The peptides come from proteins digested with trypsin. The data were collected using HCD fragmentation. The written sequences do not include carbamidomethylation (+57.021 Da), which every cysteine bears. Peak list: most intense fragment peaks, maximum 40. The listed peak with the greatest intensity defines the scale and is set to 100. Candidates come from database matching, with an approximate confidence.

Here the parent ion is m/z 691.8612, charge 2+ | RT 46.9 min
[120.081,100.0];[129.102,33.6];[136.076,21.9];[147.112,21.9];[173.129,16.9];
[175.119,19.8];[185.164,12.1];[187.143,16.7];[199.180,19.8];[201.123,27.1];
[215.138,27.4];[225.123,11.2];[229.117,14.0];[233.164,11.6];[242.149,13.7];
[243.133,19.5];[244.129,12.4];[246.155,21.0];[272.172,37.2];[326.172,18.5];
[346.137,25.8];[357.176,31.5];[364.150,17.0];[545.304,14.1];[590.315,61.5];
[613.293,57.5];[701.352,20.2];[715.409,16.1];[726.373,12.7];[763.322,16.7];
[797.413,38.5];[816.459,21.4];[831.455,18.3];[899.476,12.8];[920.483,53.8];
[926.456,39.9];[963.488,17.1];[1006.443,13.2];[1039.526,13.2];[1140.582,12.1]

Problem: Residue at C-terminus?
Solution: That is aspartate (D).

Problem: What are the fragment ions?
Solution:
m/z 613.293: y(5)
m/z 926.456: y(8)
m/z 797.413: y(7)
m/z 215.138: a(2)
m/z 243.133: b(2)
m/z 326.172: b(3)-H2O
m/z 1039.526: y(9)
m/z 726.373: y(6)
m/z 1140.582: y(10)
m/z 225.123: b(2)-H2O

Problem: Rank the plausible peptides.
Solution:
  ELTIEAIPRPED: near certain, 99%

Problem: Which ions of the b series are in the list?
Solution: b2.

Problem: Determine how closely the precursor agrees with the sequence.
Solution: Since the calculated m/z is 691.8617, the error works out to -0.8 ppm.

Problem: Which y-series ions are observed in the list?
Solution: y5, y6, y7, y8, y9 and y10.

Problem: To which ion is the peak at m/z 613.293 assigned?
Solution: The ion at m/z 613.293 is y(5), corresponding to the last 5 residues (PRPED), charge 1+.